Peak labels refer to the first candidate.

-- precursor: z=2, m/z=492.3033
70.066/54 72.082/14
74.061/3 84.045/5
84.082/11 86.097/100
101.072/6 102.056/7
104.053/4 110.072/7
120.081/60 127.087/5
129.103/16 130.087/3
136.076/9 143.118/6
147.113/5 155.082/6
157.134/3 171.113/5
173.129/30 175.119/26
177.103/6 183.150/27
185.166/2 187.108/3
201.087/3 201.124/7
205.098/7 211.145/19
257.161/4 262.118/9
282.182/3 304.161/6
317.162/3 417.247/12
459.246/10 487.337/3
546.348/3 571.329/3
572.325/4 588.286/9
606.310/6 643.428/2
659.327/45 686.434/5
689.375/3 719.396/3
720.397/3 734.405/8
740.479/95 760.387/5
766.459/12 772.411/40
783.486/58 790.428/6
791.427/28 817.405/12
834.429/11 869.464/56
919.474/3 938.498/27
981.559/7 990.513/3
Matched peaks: none
Putative peptide: no peptide assigned
Observed mass: 982.592 Da

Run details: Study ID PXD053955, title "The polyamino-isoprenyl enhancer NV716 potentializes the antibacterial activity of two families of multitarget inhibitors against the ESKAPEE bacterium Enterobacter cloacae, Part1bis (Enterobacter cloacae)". Species sampled: Enterobacter cloacae. Sample details: strain: ATCC 23355; material: cell lysate; extract: streptavidin enrichment of click-labelled proteins. The protease here was trypsin. Which instrument? Q Exactive Plus. The software merged each recognised isotope cluster into one peak at charge 1.